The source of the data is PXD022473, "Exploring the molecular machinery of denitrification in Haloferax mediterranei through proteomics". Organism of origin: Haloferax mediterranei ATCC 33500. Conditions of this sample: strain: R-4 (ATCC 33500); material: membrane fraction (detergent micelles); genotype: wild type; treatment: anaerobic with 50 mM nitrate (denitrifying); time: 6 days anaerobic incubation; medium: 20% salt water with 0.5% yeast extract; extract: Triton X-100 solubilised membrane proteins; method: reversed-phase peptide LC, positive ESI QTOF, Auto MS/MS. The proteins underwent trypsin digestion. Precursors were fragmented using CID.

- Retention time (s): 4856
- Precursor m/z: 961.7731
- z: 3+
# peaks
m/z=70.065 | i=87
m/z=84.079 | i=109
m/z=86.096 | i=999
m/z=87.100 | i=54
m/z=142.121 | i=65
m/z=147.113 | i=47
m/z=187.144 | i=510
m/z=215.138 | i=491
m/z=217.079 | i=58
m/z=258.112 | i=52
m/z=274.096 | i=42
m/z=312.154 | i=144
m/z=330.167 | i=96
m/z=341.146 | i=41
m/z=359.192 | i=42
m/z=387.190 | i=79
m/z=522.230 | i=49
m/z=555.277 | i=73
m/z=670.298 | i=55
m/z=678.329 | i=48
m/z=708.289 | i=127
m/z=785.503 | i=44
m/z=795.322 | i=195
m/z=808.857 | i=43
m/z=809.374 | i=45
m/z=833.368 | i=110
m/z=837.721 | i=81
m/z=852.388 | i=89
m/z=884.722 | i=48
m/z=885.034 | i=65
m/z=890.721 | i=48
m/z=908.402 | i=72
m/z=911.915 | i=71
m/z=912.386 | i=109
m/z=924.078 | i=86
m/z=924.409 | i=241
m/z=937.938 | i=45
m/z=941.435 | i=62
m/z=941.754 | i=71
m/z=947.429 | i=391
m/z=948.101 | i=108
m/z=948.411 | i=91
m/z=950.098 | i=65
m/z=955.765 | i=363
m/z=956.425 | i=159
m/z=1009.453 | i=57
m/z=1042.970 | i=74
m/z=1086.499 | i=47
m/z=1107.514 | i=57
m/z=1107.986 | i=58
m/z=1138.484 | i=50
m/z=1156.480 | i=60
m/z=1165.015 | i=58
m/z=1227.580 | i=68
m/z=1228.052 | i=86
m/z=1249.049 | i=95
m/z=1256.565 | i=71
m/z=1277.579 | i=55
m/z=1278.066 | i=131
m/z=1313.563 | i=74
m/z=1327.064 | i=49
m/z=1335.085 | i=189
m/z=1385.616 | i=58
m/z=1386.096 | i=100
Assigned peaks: 86.096 [Imm-L/I]; 187.144 [a2]; 215.138 [b2]; 955.765 [parent-H2O+++]; 924.409 [y24+++ iso1]; 795.322 [y7]; 1335.085 [y23++]; 312.154 [b3-H2O]; 708.289 [y6]; 330.167 [b3]; 1249.049 [y21++]; 852.388 [y14-H2O++]; 70.065 [Imm-P]; 924.078 [y24+++]; 387.190 [b4]; 1042.970 [y17++]; 555.277 [b6]; 908.402 [y8]; 911.915 [y15++]; 1165.015 [y19++]; 1385.616 [y24++]; 1009.453 [y9]; 1107.514 [y18++]; 670.298 [b7]; 1277.579 [y22++]; 87.100 [Imm-L/I iso1]; 1138.484 [y10]; 522.230 [y4]; 147.113 [y1]; 937.938 [b16++]; 809.374 [b14++]; 359.192 [a4]; 341.146 [internal DGPA]
Candidate: ITDGPADEYVTHFK[+43.0058]QETLSGEEMDK
ID confidence: favoured, 65%
Measured neutral mass: 2882.297 Da